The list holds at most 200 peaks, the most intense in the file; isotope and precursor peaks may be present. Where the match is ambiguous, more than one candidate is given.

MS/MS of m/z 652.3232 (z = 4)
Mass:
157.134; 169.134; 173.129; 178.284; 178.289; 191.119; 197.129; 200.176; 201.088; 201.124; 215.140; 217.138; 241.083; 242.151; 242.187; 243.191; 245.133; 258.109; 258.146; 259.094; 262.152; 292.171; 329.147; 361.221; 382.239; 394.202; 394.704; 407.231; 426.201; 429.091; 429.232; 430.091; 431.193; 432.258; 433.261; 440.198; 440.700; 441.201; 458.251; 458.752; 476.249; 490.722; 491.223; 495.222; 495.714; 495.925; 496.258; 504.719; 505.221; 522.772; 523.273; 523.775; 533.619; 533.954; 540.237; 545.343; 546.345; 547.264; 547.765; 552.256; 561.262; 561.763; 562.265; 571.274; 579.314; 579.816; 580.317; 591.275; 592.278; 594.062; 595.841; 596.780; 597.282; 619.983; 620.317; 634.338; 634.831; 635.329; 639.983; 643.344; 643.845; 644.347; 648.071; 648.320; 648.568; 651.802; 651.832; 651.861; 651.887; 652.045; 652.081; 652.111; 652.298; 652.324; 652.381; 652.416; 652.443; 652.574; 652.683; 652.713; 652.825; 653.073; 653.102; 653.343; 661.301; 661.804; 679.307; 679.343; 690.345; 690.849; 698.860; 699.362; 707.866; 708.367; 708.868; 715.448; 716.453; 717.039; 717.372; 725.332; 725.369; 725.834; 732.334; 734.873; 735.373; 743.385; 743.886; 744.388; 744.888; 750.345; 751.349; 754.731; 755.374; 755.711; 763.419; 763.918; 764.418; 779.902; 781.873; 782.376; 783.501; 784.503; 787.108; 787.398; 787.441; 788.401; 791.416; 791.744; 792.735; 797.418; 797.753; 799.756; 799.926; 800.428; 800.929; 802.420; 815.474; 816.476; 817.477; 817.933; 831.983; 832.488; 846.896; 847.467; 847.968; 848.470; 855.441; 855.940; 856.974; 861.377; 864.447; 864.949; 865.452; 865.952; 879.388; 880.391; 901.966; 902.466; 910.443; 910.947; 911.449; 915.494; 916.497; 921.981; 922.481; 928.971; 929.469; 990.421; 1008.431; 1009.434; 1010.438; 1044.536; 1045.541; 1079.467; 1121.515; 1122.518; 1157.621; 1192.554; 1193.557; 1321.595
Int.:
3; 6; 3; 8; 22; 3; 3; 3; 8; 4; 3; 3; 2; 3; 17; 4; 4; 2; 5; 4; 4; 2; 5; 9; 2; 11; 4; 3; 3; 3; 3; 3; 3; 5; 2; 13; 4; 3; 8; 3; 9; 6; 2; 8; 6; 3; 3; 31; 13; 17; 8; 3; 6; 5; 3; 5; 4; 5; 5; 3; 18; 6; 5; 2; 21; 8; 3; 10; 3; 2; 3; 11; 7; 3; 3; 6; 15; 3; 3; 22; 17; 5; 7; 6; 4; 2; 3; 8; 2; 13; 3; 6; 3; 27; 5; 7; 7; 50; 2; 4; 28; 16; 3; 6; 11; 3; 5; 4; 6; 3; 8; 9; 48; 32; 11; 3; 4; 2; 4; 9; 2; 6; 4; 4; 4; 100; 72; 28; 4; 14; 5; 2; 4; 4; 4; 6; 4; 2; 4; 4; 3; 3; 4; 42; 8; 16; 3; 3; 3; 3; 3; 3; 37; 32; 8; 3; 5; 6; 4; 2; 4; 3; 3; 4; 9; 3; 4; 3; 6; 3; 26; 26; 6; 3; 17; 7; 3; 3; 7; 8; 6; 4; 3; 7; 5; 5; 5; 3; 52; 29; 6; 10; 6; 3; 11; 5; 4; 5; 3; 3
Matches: no reliable match

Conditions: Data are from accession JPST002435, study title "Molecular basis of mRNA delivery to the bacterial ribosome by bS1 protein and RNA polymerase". The specimen is from Escherichia coli. Experimental condition: fraction: peptide SEC fraction 7. Digestion enzyme: trypsin. The peptide ions were fragmented by HCD; the mass spectrometer was Orbitrap Fusion Lumos.